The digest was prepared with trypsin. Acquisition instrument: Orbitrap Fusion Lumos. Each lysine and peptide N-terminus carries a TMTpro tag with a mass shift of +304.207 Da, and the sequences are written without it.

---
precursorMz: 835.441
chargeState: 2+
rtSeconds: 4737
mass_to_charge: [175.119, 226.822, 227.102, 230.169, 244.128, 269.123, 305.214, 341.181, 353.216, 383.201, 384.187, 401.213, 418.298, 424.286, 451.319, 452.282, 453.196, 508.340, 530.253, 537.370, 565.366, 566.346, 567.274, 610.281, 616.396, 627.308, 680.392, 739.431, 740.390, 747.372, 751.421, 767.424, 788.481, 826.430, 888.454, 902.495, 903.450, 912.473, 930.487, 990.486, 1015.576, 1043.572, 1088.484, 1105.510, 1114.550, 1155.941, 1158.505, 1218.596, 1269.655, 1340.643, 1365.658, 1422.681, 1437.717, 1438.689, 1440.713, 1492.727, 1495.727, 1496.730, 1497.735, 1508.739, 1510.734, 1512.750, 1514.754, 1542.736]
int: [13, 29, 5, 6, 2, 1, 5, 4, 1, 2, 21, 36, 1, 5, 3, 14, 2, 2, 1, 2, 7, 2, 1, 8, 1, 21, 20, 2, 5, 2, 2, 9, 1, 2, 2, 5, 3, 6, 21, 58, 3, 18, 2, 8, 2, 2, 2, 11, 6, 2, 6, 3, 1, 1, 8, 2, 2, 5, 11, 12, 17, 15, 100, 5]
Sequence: FLDSYIPEPER
How sure: 0.99
Mods: only the fixed ones
Elemental formula: C71[13C]7H117N15[15N]2O23
Theoretical neutral mass: 1668.8684 Da
Bonds covered: 9 of 10
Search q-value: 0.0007
Neutral mass: 1668.867 Da
Residues the ladder does not order: P9-E10
Fragment assignments: 175.12 (y1) | 227.10 (internal PE) | 305.21 (whole tag) | 383.20 (y3-H2O) | 384.19 (y3-NH3) | 401.21 (y3) | 424.29 (a1) | 452.28 (b1) | 453.20 (internal PEPE) | 530.25 (y4) | 537.37 (a2) | 565.37 (b2) | 610.28 (y5-NH3) | 627.31 (y5) | 680.39 (b3) | 739.43 (a4) | 740.39 (y6) | 767.42 (b4) | 826.43 (prec-H2O 2+) | 902.50 (a5) | 903.45 (y7) | 912.47 (b5-H2O) | 930.49 (b5) | 990.49 (y8) | 1015.58 (a6) | 1043.57 (b6) | 1088.48 (y9-NH3) | 1105.51 (y9) | 1218.60 (y10) | 1269.66 (b8)